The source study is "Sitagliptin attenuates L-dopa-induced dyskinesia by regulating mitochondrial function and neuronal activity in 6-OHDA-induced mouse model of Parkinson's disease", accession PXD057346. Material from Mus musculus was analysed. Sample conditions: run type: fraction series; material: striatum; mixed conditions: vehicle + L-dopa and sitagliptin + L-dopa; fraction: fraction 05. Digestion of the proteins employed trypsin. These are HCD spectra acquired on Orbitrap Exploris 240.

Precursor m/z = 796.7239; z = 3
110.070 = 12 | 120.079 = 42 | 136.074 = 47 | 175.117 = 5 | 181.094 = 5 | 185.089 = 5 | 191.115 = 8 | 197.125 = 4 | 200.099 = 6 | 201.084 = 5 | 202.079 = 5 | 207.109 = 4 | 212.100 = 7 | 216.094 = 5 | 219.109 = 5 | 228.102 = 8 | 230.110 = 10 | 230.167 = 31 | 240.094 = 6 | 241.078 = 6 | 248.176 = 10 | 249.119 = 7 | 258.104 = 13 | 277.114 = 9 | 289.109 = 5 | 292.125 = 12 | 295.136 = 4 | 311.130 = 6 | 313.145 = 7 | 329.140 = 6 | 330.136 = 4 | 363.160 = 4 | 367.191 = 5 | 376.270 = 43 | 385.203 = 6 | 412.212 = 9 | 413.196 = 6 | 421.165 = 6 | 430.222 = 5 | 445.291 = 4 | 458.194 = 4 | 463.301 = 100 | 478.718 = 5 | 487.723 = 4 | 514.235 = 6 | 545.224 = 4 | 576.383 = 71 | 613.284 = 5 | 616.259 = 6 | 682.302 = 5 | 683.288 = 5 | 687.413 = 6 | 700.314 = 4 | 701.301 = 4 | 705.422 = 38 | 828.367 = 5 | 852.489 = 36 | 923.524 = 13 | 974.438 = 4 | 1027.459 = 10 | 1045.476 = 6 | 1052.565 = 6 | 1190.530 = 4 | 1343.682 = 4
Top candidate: QTTVSNSQQAYQEAFEISK[+229.1629]
Probability: 0.99
Modified residues: a TMT 6/10/11-plex tag on K19; Molecular formula: C100[13C]4H163N26[15N]O37; Theoretical neutral mass: 2387.1808 Da; Mass error: -12.9 ppm; Bond coverage: 11 of 18; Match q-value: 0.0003; Species: Mus musculus; Residues whose order the peaks leave open: Q1-T2, T3-V4, S5-Q9, Y11-Q12
Ion assignments:
376.270,y1
463.301,y2
576.383,y3
705.422,y4
852.489,y5
923.524,y6
1052.565,y7
1343.682,y9
230.110,b2
430.222,b4
974.438,b9
1045.476,b10
445.291,y2-18
687.413,y4-18
212.100,b2-18
313.145,b3-18
412.212,b4-18
413.196,b4-17
613.284,b6-18
700.314,b7-18
701.301,b7-17
828.367,b8-18
1027.459,b10-18
1190.530,b11-18
191.115,internal AF-28
200.099,internal QA
201.084,internal EA
202.079,internal SN
216.094,internal SQ
219.109,internal AF
240.094,internal QE-18
249.119,internal FE-28
258.104,internal QE
277.114,internal FE
289.109,internal SNS
292.125,internal YQ
311.130,internal QEA-18
329.140,internal QEA
330.136,internal NSQ
363.160,internal QAY
421.165,internal YQE
458.194,internal NSQQ
120.079,imm. F
136.074,imm. Y
230.167,tag ion